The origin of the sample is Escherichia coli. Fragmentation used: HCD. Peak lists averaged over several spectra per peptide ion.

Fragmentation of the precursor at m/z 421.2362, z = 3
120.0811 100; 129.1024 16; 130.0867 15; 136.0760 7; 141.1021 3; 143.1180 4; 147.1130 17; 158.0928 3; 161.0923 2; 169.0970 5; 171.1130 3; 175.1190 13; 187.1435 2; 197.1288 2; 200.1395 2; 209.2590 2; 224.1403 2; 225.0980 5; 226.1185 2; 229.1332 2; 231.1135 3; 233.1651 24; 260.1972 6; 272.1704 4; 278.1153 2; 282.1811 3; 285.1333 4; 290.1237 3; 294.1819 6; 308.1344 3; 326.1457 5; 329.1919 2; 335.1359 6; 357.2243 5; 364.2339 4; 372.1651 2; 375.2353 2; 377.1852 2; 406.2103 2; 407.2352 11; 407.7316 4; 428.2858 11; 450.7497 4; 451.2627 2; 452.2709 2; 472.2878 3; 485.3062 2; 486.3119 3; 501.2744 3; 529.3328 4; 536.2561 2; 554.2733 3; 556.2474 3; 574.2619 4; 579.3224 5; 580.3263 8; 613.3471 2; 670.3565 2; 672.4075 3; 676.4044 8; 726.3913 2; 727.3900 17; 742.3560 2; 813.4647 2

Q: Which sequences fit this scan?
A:
1. FITSHFTPALK [firm]

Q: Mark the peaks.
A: y1 at 147.1130; y2 at 260.1972; y4 at 428.2858; y5 at 529.3328; y6 at 676.4044; y7 at 813.4647; y7++ at 407.2352; y8++ at 450.7497; y9++ at 501.2744; y1-H2O at 129.1024; y1-NH3 at 130.0867; a2 at 233.1651; int(PA-CO) at 141.1021; int(PA) at 169.0970; int(SH) at 225.0980; int(PAL) at 282.1811; int(HF) at 285.1333; int(TSH-H2O) at 308.1344; int(TSH) at 326.1457; int(SHF) at 372.1651; immonium F at 120.0811; y7++ M+1 at 407.7316

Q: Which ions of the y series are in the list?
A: y1, y2, y4, y5, y6, y7, y8 and y9.

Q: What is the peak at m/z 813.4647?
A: m/z 813.4647 corresponds to y7, i.e. the last 7 residues (HFTPALK), charge 1+.

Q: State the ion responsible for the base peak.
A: The annotation at m/z 120.0811 is immonium F, which stands for the immonium ion of phenylalanine.